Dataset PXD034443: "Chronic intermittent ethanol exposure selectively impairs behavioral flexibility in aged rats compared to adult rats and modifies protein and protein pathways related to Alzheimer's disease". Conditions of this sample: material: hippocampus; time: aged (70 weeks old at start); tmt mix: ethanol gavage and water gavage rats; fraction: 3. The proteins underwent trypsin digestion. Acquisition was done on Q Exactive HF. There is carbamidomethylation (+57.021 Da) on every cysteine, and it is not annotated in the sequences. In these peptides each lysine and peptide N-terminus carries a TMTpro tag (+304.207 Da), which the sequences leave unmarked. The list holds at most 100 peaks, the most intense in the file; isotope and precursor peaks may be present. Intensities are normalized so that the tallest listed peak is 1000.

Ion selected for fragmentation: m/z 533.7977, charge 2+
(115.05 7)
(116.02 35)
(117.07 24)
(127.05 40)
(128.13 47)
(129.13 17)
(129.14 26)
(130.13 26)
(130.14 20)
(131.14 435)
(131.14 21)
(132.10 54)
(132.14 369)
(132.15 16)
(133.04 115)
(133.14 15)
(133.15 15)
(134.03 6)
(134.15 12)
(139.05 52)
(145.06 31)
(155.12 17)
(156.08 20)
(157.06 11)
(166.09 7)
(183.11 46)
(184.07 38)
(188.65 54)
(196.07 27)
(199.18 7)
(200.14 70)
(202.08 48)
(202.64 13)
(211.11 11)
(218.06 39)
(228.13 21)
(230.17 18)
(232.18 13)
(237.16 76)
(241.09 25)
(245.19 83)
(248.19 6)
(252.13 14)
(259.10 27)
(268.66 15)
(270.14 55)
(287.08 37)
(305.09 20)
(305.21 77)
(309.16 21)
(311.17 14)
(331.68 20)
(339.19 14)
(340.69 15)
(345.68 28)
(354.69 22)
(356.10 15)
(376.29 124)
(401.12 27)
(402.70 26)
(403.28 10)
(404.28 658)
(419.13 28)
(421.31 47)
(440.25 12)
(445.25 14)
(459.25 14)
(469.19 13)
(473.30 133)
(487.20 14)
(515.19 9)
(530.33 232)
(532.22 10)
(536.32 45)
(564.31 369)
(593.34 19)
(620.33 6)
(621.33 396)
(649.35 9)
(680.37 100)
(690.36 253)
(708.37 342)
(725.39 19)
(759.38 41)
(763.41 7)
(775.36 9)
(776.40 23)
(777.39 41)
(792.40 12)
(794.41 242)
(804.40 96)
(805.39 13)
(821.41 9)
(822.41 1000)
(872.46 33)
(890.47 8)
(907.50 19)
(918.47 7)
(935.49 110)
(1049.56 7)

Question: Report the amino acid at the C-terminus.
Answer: L/I = leucine or isoleucine.

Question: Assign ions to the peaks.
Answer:
117.07  internal GS-CO
127.05  internal GS-H2O
128.13  reporter ion
129.13  reporter ion
129.14  reporter ion
130.13  reporter ion
130.14  reporter ion
131.14  reporter ion
131.14  reporter ion
132.14  reporter ion
132.15  reporter ion
133.04  immonium C(cam)
133.14  reporter ion
133.15  reporter ion
134.15  reporter ion
145.06  internal GS
184.07  internal SN-H2O
200.14  internal NL-CO
202.08  internal SN
218.06  internal CG
228.13  internal NL
241.09  internal GSN-H2O
245.19  y2
259.10  internal GSN
287.08  internal CGS-H2O
305.09  internal CGS
305.21  whole tag
376.29  a1
404.28  b1
419.13  internal CGSN
536.32  a2
564.31  b2
593.34  a3
621.33  b3
680.37  a4
690.36  b4-H2O
708.37  b4
794.41  a5
804.40  b5-H2O
805.39  b5-NH3
822.41  b5
907.50  a6
918.47  b6-NH3
935.49  b6

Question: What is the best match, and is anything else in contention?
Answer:
1) VCGSNLL - 98%